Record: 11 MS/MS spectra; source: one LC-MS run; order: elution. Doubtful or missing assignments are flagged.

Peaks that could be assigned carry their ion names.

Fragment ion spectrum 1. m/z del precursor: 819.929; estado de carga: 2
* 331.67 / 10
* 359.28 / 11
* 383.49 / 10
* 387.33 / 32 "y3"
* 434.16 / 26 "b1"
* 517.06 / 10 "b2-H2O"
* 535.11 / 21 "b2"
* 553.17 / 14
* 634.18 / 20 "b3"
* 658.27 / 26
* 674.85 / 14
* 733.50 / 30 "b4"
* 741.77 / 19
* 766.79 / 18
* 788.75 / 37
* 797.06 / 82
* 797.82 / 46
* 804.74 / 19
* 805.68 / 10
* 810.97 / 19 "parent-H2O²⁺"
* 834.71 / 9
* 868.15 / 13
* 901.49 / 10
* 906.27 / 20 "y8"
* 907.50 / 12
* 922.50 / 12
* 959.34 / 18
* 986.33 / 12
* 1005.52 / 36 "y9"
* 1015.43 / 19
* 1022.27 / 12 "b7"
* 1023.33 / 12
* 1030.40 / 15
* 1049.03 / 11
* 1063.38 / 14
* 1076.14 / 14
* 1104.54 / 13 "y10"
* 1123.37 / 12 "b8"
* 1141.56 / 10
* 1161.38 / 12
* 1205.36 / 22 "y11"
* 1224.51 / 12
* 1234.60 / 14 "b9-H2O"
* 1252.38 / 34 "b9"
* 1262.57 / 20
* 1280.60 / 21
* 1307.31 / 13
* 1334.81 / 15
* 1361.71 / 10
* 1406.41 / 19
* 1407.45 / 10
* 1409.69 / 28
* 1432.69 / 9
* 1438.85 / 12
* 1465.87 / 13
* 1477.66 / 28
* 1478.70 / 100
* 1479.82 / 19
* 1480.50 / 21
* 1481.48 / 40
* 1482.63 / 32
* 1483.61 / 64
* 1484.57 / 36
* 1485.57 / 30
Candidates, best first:
1. [TMTpro]-ETVVTSTTEPS[Formyl]R [50%]
2. [TMTpro]-ETVVTSTT[Formyl]EPSR [25%]
3. [TMTpro]-ETVVTS[Formyl]TTEPSR [5%]
4. [TMTpro]-ETVVTST[Formyl]TEPSR [5%]
Too few site-determining ions to place the modification firmly.

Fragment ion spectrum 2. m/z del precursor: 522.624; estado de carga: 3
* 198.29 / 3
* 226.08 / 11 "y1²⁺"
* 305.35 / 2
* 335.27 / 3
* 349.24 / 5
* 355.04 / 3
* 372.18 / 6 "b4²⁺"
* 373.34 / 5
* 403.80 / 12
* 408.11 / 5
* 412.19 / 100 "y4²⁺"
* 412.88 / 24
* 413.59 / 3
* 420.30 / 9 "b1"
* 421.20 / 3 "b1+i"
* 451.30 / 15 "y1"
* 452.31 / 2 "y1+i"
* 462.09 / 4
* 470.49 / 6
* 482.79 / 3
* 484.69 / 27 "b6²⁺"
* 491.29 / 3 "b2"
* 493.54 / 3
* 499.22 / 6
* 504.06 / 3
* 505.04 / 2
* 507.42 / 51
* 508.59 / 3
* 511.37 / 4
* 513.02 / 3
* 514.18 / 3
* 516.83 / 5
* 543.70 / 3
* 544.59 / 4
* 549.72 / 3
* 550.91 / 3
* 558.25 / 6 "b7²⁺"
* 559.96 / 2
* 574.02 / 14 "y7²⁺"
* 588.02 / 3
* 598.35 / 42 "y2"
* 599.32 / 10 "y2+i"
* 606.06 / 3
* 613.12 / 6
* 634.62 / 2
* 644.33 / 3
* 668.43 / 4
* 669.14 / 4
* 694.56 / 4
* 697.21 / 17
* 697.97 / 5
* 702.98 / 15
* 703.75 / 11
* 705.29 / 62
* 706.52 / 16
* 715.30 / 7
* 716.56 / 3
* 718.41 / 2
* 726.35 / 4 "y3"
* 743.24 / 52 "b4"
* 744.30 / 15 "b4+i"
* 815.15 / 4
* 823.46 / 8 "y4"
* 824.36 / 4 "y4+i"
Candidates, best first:
1. [TMTpro]-DAS[Formyl]HPQFK[TMTpro] [90%]

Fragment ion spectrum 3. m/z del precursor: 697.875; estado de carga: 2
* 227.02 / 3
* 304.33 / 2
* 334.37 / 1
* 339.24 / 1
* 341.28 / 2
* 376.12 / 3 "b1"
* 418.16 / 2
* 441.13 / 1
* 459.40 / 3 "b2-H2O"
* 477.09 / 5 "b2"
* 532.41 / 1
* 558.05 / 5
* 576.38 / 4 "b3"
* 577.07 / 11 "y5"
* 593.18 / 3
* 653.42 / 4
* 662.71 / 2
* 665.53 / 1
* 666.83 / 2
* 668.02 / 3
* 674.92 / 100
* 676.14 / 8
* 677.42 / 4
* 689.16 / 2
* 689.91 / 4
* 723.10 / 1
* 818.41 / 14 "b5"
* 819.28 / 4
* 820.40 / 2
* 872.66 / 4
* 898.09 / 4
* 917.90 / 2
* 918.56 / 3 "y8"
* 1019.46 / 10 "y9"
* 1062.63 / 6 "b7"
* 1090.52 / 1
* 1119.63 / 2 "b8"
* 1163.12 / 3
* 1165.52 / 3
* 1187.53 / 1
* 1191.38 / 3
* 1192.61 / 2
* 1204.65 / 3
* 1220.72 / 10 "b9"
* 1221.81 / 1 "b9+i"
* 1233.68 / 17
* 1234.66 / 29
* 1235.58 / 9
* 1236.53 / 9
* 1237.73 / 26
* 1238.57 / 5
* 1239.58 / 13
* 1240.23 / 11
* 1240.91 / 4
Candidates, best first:
1. [TMTpro]-ATVLES[Formyl]EGTR [85%]

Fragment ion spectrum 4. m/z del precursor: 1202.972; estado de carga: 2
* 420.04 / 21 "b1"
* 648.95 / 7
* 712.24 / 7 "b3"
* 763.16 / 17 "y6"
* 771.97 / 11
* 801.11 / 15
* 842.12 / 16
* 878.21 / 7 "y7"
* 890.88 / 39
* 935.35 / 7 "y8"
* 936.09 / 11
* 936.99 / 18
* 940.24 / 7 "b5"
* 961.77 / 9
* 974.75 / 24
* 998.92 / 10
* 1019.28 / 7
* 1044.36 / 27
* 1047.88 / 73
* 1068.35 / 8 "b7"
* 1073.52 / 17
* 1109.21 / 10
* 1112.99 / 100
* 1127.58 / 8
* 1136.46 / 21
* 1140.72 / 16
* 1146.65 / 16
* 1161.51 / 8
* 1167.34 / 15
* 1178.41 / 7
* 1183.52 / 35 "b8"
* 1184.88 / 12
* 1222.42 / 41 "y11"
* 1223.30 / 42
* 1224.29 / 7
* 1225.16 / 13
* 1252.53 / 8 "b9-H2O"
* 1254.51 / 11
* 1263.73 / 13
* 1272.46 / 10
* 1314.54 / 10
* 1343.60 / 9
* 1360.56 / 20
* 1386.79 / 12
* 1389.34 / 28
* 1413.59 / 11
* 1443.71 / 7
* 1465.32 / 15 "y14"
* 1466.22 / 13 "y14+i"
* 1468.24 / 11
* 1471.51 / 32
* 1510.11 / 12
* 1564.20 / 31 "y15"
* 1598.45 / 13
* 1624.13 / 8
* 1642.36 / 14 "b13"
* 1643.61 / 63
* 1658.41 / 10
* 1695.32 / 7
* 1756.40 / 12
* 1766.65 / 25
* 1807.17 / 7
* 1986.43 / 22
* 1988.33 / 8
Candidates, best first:
1. [TMTpro]-DYEEVGADSAEGDDEGEEY with a sodium ion in place of a proton (+21.982 Da) (unlocalised) [40%]

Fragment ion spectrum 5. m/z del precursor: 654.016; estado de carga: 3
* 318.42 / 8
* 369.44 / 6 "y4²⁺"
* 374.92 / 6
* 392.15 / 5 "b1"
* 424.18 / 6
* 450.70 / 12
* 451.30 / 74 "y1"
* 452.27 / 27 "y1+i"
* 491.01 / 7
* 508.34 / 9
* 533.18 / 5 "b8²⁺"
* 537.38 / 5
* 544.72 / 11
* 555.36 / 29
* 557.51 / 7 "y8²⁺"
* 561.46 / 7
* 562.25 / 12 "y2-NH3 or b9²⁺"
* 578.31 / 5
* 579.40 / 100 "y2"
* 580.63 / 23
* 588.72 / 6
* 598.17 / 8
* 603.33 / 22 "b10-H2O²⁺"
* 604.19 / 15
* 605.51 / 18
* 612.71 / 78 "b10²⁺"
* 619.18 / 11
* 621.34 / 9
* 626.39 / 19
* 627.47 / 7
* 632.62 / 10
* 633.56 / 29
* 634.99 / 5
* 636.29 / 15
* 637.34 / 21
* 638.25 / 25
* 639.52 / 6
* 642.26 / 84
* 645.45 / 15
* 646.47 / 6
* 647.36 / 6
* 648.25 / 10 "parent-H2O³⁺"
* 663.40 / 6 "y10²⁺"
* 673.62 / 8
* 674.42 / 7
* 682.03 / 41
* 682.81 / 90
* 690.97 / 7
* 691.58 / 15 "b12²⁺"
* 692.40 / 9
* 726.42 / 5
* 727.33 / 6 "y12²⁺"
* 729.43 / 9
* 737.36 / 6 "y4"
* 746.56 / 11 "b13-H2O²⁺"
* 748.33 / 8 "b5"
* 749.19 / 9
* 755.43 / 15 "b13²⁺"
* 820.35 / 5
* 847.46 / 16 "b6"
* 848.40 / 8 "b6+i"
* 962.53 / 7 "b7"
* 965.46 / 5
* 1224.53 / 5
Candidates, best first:
1. [TMTpro]-SDGALVDCGTSAQK[TMTpro] [99%]

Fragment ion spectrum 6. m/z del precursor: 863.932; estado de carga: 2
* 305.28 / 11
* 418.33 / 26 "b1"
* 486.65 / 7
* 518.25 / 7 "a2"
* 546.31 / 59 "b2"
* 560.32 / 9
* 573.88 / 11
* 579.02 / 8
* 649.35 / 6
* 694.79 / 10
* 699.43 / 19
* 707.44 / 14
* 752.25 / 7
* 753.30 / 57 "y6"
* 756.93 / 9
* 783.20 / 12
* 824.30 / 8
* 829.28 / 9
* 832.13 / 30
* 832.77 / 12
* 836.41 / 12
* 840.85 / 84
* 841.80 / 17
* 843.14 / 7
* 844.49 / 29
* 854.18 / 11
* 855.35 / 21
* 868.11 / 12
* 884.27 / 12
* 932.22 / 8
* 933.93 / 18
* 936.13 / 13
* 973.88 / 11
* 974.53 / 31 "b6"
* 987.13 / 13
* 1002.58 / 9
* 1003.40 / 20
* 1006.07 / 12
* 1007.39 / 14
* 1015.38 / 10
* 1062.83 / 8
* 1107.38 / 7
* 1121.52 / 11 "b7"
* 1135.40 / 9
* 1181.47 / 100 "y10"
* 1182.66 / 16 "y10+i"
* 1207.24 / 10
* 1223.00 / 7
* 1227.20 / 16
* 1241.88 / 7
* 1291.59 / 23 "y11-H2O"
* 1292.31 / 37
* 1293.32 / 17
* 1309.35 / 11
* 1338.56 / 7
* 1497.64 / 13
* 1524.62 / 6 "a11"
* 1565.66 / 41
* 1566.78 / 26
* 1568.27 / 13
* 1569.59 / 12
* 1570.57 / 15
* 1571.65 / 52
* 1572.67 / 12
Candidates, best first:
1. [TMTpro]-LQPTDDFTQS[Formyl]SR [35%]
2. [TMTpro]-LQPTDDFTQSS[Formyl]R [35%]
3. [TMTpro]-LQPTDDFT[Formyl]QSSR [10%]
Too few site-determining ions to place the modification firmly.

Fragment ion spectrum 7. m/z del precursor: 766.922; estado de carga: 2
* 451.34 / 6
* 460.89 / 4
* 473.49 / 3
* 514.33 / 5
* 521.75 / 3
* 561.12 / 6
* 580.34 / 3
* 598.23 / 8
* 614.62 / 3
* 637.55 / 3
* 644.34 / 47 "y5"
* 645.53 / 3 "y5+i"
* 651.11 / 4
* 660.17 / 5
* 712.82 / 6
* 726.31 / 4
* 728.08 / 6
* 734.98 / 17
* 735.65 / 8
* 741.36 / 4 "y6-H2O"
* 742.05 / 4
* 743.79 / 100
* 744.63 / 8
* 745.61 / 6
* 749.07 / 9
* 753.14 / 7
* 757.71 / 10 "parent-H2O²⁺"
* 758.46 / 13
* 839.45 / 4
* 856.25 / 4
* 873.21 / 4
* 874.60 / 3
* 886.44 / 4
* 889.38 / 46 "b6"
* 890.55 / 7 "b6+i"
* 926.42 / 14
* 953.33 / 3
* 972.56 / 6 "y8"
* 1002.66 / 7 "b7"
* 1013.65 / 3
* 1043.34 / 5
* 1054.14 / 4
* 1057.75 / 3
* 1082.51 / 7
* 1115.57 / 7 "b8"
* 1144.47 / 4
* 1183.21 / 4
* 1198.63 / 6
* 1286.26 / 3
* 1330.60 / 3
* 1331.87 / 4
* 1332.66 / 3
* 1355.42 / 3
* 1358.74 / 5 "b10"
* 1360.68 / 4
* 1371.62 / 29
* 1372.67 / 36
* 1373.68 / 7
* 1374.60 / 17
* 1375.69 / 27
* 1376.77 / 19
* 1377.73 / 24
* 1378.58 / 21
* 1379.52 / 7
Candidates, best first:
1. [TMTpro]-GQAVNDLIT[Formyl]NR [80%]

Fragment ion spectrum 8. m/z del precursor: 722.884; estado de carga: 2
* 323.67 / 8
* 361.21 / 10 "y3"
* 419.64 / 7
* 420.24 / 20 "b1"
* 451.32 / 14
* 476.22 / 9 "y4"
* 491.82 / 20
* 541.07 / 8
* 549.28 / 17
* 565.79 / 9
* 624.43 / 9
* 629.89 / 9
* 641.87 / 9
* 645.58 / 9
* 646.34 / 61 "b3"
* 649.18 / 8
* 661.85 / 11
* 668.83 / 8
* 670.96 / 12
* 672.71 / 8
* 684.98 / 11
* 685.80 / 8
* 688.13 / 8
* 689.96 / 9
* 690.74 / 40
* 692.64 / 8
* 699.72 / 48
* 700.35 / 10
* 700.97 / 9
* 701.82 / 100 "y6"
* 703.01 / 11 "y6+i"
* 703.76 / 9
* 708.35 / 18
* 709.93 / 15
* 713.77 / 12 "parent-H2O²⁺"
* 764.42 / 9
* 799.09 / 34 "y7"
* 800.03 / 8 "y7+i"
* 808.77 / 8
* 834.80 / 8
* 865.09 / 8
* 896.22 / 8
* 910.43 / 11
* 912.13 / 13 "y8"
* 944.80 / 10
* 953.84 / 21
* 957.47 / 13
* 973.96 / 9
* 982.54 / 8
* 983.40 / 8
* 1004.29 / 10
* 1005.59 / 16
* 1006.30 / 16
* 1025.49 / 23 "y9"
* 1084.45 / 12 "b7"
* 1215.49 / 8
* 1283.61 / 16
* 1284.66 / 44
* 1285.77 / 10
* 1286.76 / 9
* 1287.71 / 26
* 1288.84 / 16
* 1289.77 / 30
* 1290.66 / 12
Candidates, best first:
1. [TMTpro]-DLLPPEDAS[Formyl]R [85%]

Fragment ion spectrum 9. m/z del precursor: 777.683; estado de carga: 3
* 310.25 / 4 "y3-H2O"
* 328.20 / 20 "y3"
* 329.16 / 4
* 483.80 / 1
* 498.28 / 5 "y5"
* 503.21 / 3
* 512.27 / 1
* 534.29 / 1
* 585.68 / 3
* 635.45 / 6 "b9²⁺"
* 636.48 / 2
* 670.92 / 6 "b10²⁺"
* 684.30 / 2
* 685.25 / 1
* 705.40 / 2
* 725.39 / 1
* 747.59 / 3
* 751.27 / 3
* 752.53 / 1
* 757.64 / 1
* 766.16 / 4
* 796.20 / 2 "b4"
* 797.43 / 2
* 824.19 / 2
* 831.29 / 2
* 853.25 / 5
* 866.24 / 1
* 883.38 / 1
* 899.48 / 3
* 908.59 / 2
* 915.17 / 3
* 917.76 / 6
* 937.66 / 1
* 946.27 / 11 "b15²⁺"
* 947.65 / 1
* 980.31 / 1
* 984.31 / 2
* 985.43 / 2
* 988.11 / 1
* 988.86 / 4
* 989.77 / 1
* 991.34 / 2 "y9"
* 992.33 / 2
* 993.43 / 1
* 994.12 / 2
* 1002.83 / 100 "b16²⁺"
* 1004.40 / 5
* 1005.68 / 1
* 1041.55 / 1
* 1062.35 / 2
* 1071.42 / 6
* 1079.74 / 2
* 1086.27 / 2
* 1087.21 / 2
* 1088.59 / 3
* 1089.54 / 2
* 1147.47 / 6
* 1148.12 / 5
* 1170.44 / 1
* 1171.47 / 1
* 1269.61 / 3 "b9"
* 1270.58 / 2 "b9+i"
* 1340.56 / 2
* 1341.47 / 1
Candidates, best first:
1. [TMTpro]-C[Carbamidomethyl]EMASTGEVAC[Carbamidomethyl]FGEGIHTA [99%]

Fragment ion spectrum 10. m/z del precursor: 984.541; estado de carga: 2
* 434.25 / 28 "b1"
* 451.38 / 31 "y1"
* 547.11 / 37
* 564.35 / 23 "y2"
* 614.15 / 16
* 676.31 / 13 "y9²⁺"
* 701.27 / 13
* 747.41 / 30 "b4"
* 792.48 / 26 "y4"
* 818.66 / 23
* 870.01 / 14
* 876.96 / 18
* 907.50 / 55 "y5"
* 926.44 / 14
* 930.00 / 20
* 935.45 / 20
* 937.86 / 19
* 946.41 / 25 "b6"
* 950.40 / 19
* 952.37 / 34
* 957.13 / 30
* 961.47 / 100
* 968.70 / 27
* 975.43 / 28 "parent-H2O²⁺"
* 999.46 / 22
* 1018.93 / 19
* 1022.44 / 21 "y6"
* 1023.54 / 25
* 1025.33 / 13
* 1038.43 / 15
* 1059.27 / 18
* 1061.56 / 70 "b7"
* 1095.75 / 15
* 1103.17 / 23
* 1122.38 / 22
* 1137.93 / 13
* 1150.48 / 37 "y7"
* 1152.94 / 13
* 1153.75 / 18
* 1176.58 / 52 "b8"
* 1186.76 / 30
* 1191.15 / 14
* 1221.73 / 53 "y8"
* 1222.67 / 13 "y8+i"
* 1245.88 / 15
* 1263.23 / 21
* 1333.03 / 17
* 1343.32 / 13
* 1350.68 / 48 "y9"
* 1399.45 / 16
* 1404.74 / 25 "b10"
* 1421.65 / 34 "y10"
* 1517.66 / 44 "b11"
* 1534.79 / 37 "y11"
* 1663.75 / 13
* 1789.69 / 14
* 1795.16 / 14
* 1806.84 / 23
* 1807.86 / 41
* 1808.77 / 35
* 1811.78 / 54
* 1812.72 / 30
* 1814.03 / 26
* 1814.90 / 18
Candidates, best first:
1. [TMTpro]-ELAEAQDDS[Formyl]ILK[TMTpro] [85%]

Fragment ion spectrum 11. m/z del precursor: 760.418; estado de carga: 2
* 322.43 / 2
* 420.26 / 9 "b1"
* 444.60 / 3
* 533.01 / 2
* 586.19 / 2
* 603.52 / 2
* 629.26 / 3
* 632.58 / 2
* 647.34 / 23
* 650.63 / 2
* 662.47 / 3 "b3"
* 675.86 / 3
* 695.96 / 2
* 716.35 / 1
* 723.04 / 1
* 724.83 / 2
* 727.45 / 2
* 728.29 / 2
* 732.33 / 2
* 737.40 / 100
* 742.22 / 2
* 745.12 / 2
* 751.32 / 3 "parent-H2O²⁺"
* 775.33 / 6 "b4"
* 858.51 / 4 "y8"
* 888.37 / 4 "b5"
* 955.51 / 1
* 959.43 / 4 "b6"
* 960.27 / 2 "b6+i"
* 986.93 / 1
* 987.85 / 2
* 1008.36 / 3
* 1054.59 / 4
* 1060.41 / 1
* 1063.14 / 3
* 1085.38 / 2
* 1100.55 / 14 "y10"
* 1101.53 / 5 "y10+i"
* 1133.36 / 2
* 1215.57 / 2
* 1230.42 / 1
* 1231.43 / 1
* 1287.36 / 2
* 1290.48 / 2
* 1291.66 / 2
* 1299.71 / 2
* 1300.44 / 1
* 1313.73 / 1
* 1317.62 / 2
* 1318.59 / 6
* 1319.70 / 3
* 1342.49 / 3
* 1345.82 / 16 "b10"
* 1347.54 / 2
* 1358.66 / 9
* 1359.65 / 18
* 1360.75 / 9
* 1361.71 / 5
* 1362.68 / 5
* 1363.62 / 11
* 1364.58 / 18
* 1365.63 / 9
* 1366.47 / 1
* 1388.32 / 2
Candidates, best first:
1. [TMTpro]-DLELLAS[Formyl]GVDR [85%]

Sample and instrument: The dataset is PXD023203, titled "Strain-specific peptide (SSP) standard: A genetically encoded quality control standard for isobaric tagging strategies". The biological source of the sample is Mus musculus. A TMTpro 16-plex reference sample built from liver proteomes of eight genetically divergent mouse strains serves as a standard to measure reporter-ion interference, using peptides carrying strain-specific missense variants. The same mixed standard was injected in triplicate with three acquisition methods (high-resolution MS2, SPS-MS3, real-time-search MS3), each with and without FAIMS ion mobility. Mouse liver proteins digested with trypsin, peptides labelled with TMTpro 16-plex, pooled 1:1 across channels, C18 SPE; Orbitrap Eclipse LC-MS with hrMS2, SPS-MS3 or RTS-MS3 acquisition, with or without FAIMS. Conditions of this sample: material: liver; mixed channels: liver from 8 mouse strains (129S1/SvImJ, A/J, C57BL/6J, CAST/EiJ, NOD/ShiLtJ, NZO/HlLtJ, PWK/PhJ, WSB/EiJ). The digesting enzyme was trypsin. Instrument used: Orbitrap Eclipse. Fragmentation used: CID. The fragment scans are low resolution (about ±0.5 m/z).